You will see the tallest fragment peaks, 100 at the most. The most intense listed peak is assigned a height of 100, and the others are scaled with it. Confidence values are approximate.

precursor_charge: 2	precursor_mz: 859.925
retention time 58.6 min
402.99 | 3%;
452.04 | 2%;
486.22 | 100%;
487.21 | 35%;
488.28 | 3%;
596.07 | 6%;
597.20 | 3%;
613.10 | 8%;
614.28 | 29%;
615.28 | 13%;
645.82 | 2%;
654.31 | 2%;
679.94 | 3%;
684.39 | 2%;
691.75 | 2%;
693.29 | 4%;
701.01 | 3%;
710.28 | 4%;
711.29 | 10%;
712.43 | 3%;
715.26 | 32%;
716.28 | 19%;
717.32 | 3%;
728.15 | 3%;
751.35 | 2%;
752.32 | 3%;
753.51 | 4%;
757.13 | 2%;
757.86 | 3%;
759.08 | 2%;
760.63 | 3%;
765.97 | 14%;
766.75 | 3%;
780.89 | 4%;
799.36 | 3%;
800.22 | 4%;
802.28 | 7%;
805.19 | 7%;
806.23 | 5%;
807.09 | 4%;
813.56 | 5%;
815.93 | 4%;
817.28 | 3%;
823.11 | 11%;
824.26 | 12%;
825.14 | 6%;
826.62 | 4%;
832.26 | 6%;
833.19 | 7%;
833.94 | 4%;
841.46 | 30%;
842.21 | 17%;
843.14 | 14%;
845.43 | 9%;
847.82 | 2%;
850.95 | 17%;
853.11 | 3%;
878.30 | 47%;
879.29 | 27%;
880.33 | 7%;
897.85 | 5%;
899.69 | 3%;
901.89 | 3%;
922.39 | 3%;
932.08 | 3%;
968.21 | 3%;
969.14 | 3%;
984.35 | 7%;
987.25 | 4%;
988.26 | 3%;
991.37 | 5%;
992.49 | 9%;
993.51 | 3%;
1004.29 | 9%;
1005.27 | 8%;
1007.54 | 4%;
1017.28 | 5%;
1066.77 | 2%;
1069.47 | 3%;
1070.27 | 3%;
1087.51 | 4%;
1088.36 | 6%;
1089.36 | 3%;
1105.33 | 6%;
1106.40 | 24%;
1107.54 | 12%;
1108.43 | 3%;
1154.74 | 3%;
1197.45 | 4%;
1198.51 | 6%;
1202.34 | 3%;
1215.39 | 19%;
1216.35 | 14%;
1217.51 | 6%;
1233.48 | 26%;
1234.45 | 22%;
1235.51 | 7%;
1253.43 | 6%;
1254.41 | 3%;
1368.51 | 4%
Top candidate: STYNFDIYTQPITR
Match probability: 99%
Modified residues: none
Matched intensity: 64%
Bonds covered: 7 of 13
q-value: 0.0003
Measured neutral mass: 1717.835 Da
Marked peaks:
486.22 → y4
487.21 → y4+i
596.07 → b5-NH3
613.10 → b5
614.28 → y5
615.28 → y5+i
711.29 → b6-NH3
712.43 → b6-NH3+i
715.26 → y6
716.28 → y6+i
728.15 → b6
765.97 → y12²⁺
824.26 → b7-NH3
825.14 → b7-NH3+i
841.46 → b7
850.95 → p-H2O²⁺
878.30 → y7
879.29 → y7+i
991.37 → y8
1004.29 → b8
1088.36 → b9-NH3
1105.33 → b9
1106.40 → y9
1107.54 → y9+i
1215.39 → b10-H2O
1216.35 → b10-H2O+i
1233.48 → b10
1234.45 → b10+i

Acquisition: Proteolysis was carried out with trypsin. Fragmentation | CID. The fragment scans are low resolution (about ±0.5 m/z).